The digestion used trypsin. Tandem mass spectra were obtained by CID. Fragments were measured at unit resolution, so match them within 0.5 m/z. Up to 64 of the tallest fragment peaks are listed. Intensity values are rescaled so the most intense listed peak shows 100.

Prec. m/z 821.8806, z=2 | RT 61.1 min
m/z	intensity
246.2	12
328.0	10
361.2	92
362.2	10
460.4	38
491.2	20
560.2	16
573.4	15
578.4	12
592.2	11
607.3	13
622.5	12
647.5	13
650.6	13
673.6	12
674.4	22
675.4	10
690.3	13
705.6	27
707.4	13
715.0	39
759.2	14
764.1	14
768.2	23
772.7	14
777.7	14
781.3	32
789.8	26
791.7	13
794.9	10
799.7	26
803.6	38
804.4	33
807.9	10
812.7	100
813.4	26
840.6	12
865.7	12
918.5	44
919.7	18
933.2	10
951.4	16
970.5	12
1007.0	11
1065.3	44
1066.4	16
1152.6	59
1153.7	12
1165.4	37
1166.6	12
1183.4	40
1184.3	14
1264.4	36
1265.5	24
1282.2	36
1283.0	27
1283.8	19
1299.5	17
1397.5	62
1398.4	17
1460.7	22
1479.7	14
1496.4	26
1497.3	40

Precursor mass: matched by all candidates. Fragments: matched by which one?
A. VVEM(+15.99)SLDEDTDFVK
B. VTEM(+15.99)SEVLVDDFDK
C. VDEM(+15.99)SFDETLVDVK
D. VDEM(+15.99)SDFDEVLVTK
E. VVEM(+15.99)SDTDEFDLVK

C, VDEM(+15.99)SFDETLVDVK. b and y ions matched: 7 for A, 3 for B, 20 for C, 13 for D and 6 for E.

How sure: 99%
Peak assignments: 246.2 = y2; 361.2 = y3; 362.2 = y3 iso1; 460.4 = y4; 491.2 = b4; 560.2 = b5-H2O; 573.4 = y5; 578.4 = b5; 650.6 = y11 2+; 674.4 = y6; 675.4 = y6 iso1; 707.4 = b6-H2O; 715.0 = y12 2+; 772.7 = y13 2+; 803.6 = y7; 812.7 = parent-H2O 2+; 918.5 = y8; 951.4 = b8-H2O; 1065.3 = y9; 1066.4 = y9 iso1; 1152.6 = y10; 1153.7 = y10 iso1; 1165.4 = b10-H2O; 1183.4 = b10; 1184.3 = b10 iso1; 1299.5 = y11; 1397.5 = b12; 1398.4 = b12 iso1